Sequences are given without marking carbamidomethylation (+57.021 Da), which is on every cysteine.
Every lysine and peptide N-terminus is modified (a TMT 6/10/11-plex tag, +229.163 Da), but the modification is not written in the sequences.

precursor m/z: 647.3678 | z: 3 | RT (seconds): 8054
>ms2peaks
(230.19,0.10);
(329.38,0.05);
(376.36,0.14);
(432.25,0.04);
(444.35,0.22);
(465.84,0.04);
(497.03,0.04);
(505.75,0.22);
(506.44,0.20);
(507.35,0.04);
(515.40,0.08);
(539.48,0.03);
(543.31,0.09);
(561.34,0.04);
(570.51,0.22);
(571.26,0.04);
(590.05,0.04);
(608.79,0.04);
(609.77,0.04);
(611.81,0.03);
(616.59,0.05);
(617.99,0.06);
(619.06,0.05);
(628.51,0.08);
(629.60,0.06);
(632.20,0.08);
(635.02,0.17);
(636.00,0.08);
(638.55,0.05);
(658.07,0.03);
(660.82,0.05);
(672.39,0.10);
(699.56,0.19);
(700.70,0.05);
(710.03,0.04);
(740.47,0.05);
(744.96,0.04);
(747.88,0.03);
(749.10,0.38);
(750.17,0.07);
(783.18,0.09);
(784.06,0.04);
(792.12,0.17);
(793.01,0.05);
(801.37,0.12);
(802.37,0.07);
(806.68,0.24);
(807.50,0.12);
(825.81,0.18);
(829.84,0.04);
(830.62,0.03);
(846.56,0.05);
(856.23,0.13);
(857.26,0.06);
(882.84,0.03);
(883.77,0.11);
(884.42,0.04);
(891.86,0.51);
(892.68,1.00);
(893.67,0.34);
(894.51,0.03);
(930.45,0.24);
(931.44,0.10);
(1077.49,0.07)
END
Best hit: VDVEEEFFALRK
Certainty: 99%
Mods: only the fixed ones
Molecular formula: C84[13C]8H144N18[15N]2O25
Theoretical neutral mass: 1939.0821 Da
Backbone bonds with an ion: 8 of 11
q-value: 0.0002
From protein: Proliferation marker protein Ki-67 (MKI67, P46013)
Species: Homo sapiens
Observed mass: 1939.082 Da
Order not shown by the fragments: F8-R11
Assignments: 376.36 = y1; 432.25 = y5++; 505.75 = y6++; 570.51 = y7++; 635.02 = y8++; 699.56 = y9++; 749.10 = y10++; 806.68 = y11++; 329.38 = b1; 444.35 = b2; 543.31 = b3; 672.39 = b4; 801.37 = b5; 930.45 = b6; 465.84 = b6++; 1077.49 = b7; 783.18 = b11++; 628.51 = y3-NH3; 846.56 = y5-NH3; 515.40 = y2-NH3 or a3; 802.37 = b5 isotope; 931.44 = b6 isotope

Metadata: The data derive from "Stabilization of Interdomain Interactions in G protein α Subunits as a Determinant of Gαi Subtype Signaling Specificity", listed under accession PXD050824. Source organism: Homo sapiens. Digested with trypsin. Data were collected with CID fragmentation on Orbitrap Fusion. Low-resolution MS/MS; allow 0.5 m/z on fragment masses.